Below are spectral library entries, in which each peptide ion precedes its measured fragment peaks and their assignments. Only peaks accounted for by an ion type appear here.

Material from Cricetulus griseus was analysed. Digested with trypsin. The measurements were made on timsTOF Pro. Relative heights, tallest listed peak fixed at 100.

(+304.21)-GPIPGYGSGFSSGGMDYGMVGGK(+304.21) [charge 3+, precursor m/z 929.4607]
120.08	32	imm F
136.08	29	imm Y
508.34	17	y2
565.36	67	y3
572.37	100	b3
664.43	32	y4
726.44	16	b5
795.46	14	y5
852.49	25	y6
861.51	5	a6
889.50	16	b6
1015.55	12	y7
1090.58	7	b9
1108.01	6	y20++
1130.59	9	y8
ID confidence: high, 99%

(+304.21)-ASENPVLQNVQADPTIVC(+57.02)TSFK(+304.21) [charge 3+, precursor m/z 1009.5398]
342.18	7	internal QNV
451.32	8	y1
598.38	11	y2
685.42	19	y3
706.37	54	b4
786.47	13	y4
902.49	37	b6
946.50	31	y5
1015.58	45	b7
1045.56	25	y6
1257.68	32	b9
1356.75	100	b10
1555.87	17	b12
1670.86	7	b13
ID confidence: high, 99%

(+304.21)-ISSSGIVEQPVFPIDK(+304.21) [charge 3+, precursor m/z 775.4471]
120.08	40	imm F
390.30	8	a1
418.30	17	b1
451.32	27	y1
566.35	39	y2
679.42	32	y3
736.41	77	b5
821.51	8	a6
849.50	100	b6
923.55	43	y5
948.57	53	b7
1077.60	15	b8
1119.68	8	y7
ID confidence: high, 99%